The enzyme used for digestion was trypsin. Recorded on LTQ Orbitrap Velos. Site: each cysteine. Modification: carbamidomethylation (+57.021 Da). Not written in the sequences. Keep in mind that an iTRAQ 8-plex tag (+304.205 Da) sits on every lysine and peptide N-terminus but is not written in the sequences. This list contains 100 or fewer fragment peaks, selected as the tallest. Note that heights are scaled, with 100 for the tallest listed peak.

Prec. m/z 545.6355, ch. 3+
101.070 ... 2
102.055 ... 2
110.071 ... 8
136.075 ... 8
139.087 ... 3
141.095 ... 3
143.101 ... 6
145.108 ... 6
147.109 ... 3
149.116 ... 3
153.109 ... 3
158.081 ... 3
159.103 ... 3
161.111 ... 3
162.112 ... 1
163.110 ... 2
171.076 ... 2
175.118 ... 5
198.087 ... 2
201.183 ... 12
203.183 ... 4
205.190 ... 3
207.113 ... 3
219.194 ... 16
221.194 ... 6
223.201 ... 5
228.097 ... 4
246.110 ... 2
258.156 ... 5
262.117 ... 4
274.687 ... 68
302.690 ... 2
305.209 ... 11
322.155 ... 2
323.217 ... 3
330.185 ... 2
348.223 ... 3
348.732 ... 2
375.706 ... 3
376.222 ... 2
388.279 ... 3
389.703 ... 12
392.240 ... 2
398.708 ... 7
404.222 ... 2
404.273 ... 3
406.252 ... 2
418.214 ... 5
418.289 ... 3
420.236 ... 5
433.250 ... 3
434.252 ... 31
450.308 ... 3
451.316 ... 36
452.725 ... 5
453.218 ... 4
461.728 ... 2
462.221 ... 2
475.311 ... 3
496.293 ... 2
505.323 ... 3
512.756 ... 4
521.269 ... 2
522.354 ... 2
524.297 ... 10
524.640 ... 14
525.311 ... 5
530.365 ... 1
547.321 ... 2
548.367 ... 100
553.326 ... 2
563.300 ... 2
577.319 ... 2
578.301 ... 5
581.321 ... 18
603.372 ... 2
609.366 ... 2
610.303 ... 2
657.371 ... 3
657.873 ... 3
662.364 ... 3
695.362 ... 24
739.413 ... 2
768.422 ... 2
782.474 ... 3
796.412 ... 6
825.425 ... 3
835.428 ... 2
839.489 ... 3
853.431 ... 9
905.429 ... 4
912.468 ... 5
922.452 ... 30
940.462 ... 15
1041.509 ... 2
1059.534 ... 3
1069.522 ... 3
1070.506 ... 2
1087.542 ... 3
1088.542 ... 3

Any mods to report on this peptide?
No, none.

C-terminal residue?
Lysine, symbol K.

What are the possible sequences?
  EFNTGSFPK - almost certain

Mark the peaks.
451.32: y1
548.37: y2
274.69: y2(2+)
348.22: y3(2+)
782.47: y4
839.49: y5
434.25: b1
581.32: b2
695.36: b3
796.41: b4
853.43: b5
940.46: b6
1087.54: b7
835.43: b5-H2O
922.45: b6-H2O
1069.52: b7-H2O
1070.51: b7-NH3
553.33: a2
912.47: a6
1059.53: a7
262.12: int(FN)
102.06: imm. E
305.21: cleaved tag
1088.54: b7 M+1

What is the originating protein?
Peptidase M16C associated domain-containing protein (PHATRDRAFT_232, B7FSD7), residues 389 to 397.

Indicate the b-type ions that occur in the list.
b1, b2, b3, b4, b5, b6 and b7.

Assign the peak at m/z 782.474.
Peak m/z 782.474 -> y4: the last 4 residues (SFPK), charge 1+.

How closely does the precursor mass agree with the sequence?
Error in ppm: -4.8 (calculated m/z 545.6381).